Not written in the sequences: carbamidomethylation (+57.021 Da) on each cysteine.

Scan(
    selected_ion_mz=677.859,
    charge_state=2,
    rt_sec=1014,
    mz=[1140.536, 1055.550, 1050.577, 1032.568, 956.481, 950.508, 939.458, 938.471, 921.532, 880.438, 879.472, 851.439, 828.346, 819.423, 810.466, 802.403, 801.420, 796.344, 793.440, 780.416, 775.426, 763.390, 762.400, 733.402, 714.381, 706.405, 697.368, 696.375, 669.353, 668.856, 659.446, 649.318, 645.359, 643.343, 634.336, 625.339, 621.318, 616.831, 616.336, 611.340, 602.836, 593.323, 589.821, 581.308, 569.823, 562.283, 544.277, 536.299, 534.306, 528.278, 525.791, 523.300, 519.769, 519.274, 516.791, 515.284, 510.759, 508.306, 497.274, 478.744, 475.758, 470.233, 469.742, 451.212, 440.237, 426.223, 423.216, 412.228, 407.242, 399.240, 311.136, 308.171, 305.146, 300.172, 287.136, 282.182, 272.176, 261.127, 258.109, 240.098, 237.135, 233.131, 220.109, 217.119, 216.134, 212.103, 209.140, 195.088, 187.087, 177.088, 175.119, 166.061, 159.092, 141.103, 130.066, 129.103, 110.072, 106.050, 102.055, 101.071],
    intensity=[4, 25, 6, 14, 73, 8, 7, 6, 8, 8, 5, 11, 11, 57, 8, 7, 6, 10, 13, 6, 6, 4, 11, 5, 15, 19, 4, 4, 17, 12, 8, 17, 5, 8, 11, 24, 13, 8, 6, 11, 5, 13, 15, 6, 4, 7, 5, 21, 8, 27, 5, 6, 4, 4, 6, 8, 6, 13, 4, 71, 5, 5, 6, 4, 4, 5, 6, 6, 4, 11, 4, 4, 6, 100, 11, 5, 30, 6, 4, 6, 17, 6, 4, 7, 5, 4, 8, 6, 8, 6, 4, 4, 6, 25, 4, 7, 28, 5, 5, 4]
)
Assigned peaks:
- y(1) +S, 106.050
- y(2) +A, 177.088
- y(3) +Q, 305.146
- y(5) +KE, 562.283
- y(6) +S, 649.318
- y(7) +L, 762.400
- y(8) +G, 819.423
- y(9) +H, 956.481
- y(9)++, 478.744
- y(10) +V, 1055.550
- y(10)++, 528.278
- y(11)++ +W, 621.318
- b(2) +LW, 300.172
- b(3) +V, 399.240
- b(4) +H, 536.299
- b(5) +G, 593.323
- b(6) +L, 706.405
- b(7) +S, 793.440
- b(8) +K, 921.532
- b(9) +E, 1050.577
- b(9)++, 525.791
- b(10)++ +Q, 589.821
- b(11)++ +A, 625.339
- y(3)-H2O, 287.136
- y(5)-H2O, 544.277
- y(8)-NH3, 802.403
- y(9)-H2O, 938.471
- y(9)-NH3, 939.458
- y(9)-H2O++, 469.742
- y(9)-NH3++, 470.233
- y(10)-H2O++, 519.274
- y(10)-NH3++, 519.769
- b(7)-H2O, 775.426
- b(9)-H2O, 1032.568
- b(9)-H2O++, 516.791
- b(10)-NH3++, 581.308
- b(11)-H2O++, 616.336
- b(11)-NH3++, 616.831
- a(2), 272.176
- a(4), 508.306
- prec-H2O++, 668.856
- prec-NH3++, 669.353
- internal HG, 195.088
- internal VH-CO, 209.140
- internal SK, 216.134
- internal VH, 237.135
- internal EQ-H2O, 240.098
- internal EQ, 258.109
- internal HGL, 308.171
- internal VHGL, 407.242
- internal WVH, 423.216
- immonium Q, 101.071
- immonium E, 102.055
- immonium H, 110.072
- immonium W, 159.092
Candidate: LWVHGLSKEQAS (prob. 99%)
PTMs: none | Molecular formula: C61H95N17O18 | Matched intensity: 73% | Bonds covered: 11 of 11 | Protein: Semenogelin-2 (SEMG2, Q02383) | Residues: 166-177 | Protein's organism: Homo sapiens | Measured neutral mass: 1353.703 Da | Cleavage: one end was not made by the enzyme

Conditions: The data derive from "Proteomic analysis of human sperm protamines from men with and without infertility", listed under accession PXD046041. The sample material stems from Homo sapiens. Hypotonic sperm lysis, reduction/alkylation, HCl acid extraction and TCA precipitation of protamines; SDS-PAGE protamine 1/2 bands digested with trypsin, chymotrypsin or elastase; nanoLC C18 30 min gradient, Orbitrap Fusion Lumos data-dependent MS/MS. The sample: material: sperm; extract: acid-extracted protamines, gel bands of protamine 1 and 2. Proteins were digested with trypsin. MS/MS acquired on Orbitrap Fusion Lumos.